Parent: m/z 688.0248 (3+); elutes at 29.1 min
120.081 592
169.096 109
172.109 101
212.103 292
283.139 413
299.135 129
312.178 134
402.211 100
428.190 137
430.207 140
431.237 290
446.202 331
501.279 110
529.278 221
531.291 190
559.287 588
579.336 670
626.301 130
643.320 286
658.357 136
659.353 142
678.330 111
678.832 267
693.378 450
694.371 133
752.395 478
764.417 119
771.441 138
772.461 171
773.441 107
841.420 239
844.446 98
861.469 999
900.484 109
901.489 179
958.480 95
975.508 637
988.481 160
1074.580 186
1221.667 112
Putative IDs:
1. PNSFIPGQFVNPANPAVHR, near certain
Formula: C94H140N28O25 | Calculated mass: 2061.0544 Da | Precursor error: -0.9 ppm | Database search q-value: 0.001 | Species: Eubacterium maltosivorans | Neutral mass: 2061.053 Da | Stretches of unproven order: P1-N2, P6-Q8, P15-V17, H18-R19
Peak labels:
y8 861.47
y5 579.34
y9 975.51
F immonium 120.08
b5 559.29
y14++ 752.40
y6 693.38
internal PGQ 283.14
b4 446.20
b2 212.10
y8++ 431.24
internal PGQFVN 643.32
b8 841.42
y10-NH3++ 529.28
a5 531.29
y10 1074.58
b9 988.48
internal PGQF 430.21
b4-H2O 428.19
y2 312.18
b3 299.14
y7 764.42
internal PA 169.10
y8-NH3 844.45
y9-NH3 958.48

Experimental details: The sample was obtained from Eubacterium maltosivorans. Eubacterium maltosivorans, a human gut bacterium, was grown on different quaternary amines (carnitine, choline, betaine) and a further condition to identify proteins such as trimethylamine methyltransferases and bacterial microcompartment proteins involved in their degradation. Each condition was done in two biological replicates and analysed by shotgun proteomics. Cell pellets were sonicated, reduced (DTT), denatured (urea), alkylated (acrylamide), cleaned up by PAC on speedbeads, trypsin-digested overnight; peptides analysed by nanoLC-MS/MS on an Orbitrap Exploris 480. Digestion of the proteins employed trypsin. The measurements used Orbitrap Exploris 480 as the mass spectrometer and HCD for fragmentation.